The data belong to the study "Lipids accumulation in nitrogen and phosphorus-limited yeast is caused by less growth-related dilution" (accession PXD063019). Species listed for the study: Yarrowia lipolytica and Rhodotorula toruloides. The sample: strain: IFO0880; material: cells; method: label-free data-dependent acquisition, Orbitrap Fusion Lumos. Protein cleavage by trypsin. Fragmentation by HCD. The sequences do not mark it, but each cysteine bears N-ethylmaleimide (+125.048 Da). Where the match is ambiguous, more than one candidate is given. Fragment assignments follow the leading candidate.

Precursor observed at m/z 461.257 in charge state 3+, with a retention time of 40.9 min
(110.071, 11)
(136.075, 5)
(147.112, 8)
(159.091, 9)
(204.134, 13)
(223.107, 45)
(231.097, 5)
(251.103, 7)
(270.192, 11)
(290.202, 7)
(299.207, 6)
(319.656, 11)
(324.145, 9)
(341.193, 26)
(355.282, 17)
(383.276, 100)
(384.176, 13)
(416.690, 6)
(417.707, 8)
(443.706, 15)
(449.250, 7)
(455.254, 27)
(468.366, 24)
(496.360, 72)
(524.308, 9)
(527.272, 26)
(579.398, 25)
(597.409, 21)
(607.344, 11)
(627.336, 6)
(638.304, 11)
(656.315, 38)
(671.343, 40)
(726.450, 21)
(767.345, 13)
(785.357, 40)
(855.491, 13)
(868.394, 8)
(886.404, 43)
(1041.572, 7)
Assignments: {"110.07": "Imm-H", "147.11": "y1", "159.09": "Imm-W", "204.13": "y2", "231.10": "internal TE", "270.19": "b2", "290.20": "b5-H2O^2", "299.21": "b5^2", "319.66": "y5-H2O^2", "324.15": "internal WH", "341.19": "y3", "355.28": "a3", "383.28": "b3", "384.18": "y6-H2O^2", "443.71": "y7^2", "455.25": "precursor-H2O^3", "468.37": "a4", "496.36": "b4", "527.27": "y4", "579.40": "b5-H2O", "597.41": "b5", "638.30": "y5-H2O", "656.32": "y5", "726.45": "b6", "767.35": "y6-H2O", "785.36": "y6", "855.49": "b7", "868.39": "y7-H2O", "886.40": "y7", "1041.57": "b8"}
Proposed sequence: RLIITEEWHGK
Conf.: 99%
PTMs: none | Molecular formula: C63H100N18O17 | Theoretical neutral mass: 1380.7514 Da | Matched intensity: 82% | Precursor neutral mass: 1380.749 Da | Stretches of unproven order: R1-L2